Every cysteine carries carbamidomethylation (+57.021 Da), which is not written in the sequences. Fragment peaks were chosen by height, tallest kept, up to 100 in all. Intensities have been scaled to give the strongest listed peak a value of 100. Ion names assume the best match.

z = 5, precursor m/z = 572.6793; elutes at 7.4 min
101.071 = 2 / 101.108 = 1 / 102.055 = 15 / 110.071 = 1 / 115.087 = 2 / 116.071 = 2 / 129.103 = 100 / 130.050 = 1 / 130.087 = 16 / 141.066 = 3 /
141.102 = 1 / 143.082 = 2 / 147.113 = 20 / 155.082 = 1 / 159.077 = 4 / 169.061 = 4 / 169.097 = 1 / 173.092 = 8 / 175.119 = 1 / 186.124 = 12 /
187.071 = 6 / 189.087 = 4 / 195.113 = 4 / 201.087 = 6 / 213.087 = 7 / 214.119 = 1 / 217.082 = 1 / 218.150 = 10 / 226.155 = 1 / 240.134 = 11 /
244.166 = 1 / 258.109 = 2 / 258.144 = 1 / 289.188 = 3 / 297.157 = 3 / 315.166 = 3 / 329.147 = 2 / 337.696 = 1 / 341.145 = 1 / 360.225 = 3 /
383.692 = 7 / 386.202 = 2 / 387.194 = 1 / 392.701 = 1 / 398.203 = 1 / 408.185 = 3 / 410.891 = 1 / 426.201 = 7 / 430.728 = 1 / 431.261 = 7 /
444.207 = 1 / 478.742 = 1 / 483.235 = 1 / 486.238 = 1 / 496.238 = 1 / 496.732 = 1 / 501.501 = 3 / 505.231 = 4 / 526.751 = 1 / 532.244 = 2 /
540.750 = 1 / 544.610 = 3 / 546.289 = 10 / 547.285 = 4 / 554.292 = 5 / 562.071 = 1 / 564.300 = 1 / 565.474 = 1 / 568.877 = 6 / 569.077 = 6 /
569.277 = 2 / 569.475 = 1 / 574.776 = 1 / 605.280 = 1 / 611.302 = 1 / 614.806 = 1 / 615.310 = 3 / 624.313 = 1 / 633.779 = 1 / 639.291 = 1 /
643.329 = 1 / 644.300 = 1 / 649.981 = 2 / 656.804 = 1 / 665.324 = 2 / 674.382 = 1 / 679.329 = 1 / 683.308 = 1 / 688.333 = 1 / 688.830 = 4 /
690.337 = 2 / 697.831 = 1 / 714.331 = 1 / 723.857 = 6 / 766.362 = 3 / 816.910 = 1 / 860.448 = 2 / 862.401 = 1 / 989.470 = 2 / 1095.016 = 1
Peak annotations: immonium Q = 101.071; immonium K = 101.108; a1 = 102.055; internal AA-CO = 115.087; y1-H2O = 129.103; y1-NH3 = 130.087; internal AA = 143.082; y1 = 147.113; a2 = 159.077; b2-H2O = 169.061; internal AE-CO = 173.092; internal GK = 186.124; b2 = 187.071; internal AE = 201.087; internal PD = 213.087; internal AAA = 214.119; y2 = 218.150; internal KP = 226.155; internal KE-H2O = 240.134; internal AEG = 258.109; internal KE = 258.144; y3 = 289.188; b3-H2O = 297.157; b3 = 315.166; internal DAAA = 329.147; y7 2+ = 337.696; internal PDQ = 341.145; y4 = 360.225; b7-H2O 2+ = 383.692; internal AEGK = 386.202; b7 2+ = 392.701; b4-H2O = 426.201; y9 2+ = 430.728; y5 = 431.261; b4 = 444.207; y10-H2O 2+ = 486.238; b9-H2O 2+ = 505.231; b10-H2O 2+ = 540.750; y16 3+ = 544.610; y6 = 546.289; b5-H2O = 554.292; precursor-H2O 5+ = 568.877; precursor-NH3 5+ = 569.077; precursor-NH3 5+ M+1 = 569.277; precursor-NH3 5+ M+2 = 569.475; b11-H2O 2+ = 605.280; y18 3+ = 611.302; y12-H2O 2+ = 614.806; y12-NH3 2+ = 615.310; b12-H2O 2+ = 633.779; y7 = 674.382; y13-H2O 2+ = 679.329; y13 2+ = 688.333; y13 2+ M+1 = 688.830; b13-H2O 2+ = 697.831; y14 2+ = 723.857; y9 = 860.448; b16-H2O 2+ = 862.401
First choice: EGKEKPDQDAEGKAEEKEGEKDAAAAK picked at isotope +1 [90%]
Calculated mass: 2857.3577 Da; Matched intensity: 83%; Organism: Homo sapiens; Precursor neutral mass: 2858.360 Da (M+1 peak)

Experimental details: The sample analysed here came from Homo sapiens. Sample details: run type: fraction series; material: post-mortem brain tissue; clinical group: dementia; fraction: ERLIC fraction 12. Peptides were generated by digestion with trypsin. Fragmented by HCD.